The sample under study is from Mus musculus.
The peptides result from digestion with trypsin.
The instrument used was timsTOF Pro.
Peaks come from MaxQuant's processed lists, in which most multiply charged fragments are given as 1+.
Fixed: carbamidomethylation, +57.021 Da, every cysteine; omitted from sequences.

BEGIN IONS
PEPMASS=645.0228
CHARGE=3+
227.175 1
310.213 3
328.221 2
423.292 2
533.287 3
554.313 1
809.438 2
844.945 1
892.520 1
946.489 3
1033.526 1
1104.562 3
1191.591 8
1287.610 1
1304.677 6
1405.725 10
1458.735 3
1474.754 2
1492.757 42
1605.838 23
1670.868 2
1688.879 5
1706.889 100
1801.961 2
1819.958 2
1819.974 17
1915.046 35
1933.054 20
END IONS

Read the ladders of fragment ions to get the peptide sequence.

The precursor m/z of 645.0228 at charge 3+ translates to a neutral mass of 1932.047 Da.

Beginning at water plus a proton (19.018), read the y ions from the C-terminus:
y(n) 533.287: +514.269 = a stretch of undetermined residues
y(n) 809.438: +276.151 = a gap that could be L/I + Y
y(n) 946.489: +137.051 = H
y(n) 1033.526: +87.037 = S
y(n) 1104.562: +71.036 = A
y(n) 1191.591: +87.029 = S
y(n) 1304.677: +113.086 = L/I
y(n) 1405.725: +101.048 = T
y(n) 1492.757: +87.032 = S
y(n) 1605.838: +113.081 = L/I
y(n) 1706.889: +101.051 = T
y(n) 1819.974: +113.085 = L/I
MH+ minus the last y ion: 113.08 = L/I

b-ion ladder, read starting at the N-terminus, from a single proton (1.007):
b2 227.175: +226.168 = a mass that would fit L/I + L/I
b3 328.221: +101.046 = T

Putting the steps together: LLTLSTLSASH<gap 276.151><gap 514.269>. This is not a full sequence. I and L are not distinguished.

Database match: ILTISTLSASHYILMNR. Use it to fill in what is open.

YI weighs 276.147, for the gap of 276.151.
LMNR weighs 514.269, for the gap of 514.269.
Total: 1932.050 Da calculated, 1932.047 Da from the precursor.

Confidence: 0.99
Peak labels: 227.175 b2, 310.213 b3-H2O, 328.221 b3, 423.292 b4-H2O, 533.287 y4, 809.438 y6, 844.945 y15-H2O²⁺, 946.489 y7, 1033.526 y8, 1104.562 y9, 1191.591 y10, 1304.677 y11, 1405.725 y12, 1474.754 y13-H2O, 1492.757 y13, 1605.838 y14, 1688.879 y15-H2O, 1706.889 y15, 1801.961 y16-H2O, 1819.974 y16, 1933.054 precursor